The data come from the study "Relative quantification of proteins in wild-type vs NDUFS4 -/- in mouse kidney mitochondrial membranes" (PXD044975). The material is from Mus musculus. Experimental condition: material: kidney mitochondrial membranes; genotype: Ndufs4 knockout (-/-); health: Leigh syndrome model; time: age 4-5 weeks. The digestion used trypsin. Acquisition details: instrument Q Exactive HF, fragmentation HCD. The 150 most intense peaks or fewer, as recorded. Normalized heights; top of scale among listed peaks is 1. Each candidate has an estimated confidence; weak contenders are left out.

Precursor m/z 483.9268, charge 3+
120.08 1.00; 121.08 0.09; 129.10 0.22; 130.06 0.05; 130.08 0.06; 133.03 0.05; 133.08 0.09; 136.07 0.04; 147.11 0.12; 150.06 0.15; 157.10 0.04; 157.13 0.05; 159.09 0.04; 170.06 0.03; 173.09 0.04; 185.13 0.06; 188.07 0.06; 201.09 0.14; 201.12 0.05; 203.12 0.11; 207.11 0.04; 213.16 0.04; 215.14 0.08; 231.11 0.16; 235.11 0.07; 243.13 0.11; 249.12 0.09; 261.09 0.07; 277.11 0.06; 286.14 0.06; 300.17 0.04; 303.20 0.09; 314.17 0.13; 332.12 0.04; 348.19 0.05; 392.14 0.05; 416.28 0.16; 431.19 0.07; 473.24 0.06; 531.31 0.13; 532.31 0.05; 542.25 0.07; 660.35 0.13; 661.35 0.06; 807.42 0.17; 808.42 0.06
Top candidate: MVIEAVFEDLGVK (99%)
Modifications: none; Molecular formula: C66H108N14O20S; Theoretical neutral mass: 1448.7585 Da; Precursor mass error: +0.0 ppm; Backbone bonds with an ion: 8 of 12; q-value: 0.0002; Protein match: Trifunctional enzyme subunit alpha, mitochondrial (Hadha, Q8BMS1); Taxon: Mus musculus; Neutral mass: 1448.759 Da; Order not fixed by the main ion series: M1-V2, I3-E4, A5-V6, G11-V12
Annotated peaks: Imm-F (120.08); y1-H2O (129.10); y7 (807.42); b2 (231.11); y4 (416.28); int(EA) (201.09); y6 (660.35); y5 (531.31); int(IEA) (314.17); y1 (147.11); int(IE) (243.13); a2 (203.12); y3 (303.20); Imm-F+i (121.08); int(FE-CO) (249.12); int(IE-CO) (215.14); int(FE) (277.11); y6+i (661.35); y1-NH3 (130.08); y7+i (808.42); int(DLG) (286.14); b4 (473.24); int(FED) (392.14); y5+i (532.31); int(VI) (213.16); int(GV) (157.10); int(EA-CO) (173.09)